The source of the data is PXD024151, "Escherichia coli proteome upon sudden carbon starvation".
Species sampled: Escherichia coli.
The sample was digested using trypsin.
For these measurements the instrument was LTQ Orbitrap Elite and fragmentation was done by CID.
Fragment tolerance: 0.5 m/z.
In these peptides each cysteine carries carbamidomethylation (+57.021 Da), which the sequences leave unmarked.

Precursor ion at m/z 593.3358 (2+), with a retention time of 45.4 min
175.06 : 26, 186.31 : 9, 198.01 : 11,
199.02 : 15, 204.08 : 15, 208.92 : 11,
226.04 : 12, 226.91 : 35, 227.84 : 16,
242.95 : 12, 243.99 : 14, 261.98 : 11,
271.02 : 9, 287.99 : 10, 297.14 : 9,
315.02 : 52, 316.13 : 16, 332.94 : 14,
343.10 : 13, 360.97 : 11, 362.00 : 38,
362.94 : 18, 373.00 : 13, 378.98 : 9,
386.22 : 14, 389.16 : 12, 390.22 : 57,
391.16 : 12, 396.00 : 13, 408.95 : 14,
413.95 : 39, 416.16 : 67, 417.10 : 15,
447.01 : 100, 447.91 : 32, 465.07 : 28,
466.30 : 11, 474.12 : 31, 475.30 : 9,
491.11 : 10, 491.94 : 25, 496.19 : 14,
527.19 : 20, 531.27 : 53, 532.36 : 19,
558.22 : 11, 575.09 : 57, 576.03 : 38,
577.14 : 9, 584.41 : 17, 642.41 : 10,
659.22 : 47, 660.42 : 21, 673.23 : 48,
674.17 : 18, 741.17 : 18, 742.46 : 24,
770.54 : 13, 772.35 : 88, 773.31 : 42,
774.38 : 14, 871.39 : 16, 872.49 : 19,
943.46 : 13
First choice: ADQVLQDKLR (near certain, 99%)
Chemical formula: C50H88N16O17
Calculated monoisotopic mass: 1184.6513 Da
Bonds covered: 7 of 9
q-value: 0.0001
Species: Escherichia coli
Observed mass: 1184.657 Da
Order taken from the database: A1-Q3
Peaks accounted for: 175.06 y1; 287.99 y2; 416.16 y3; 531.27 y4; 659.22 y5; 772.35 y6; 871.39 y7; 315.02 b3; 413.95 b4; 527.19 b5; 396.00 b4-H2O; 584.41 precursor-H2O(2+); 417.10 y3 13C; 532.36 y4 13C; 773.31 y6 13C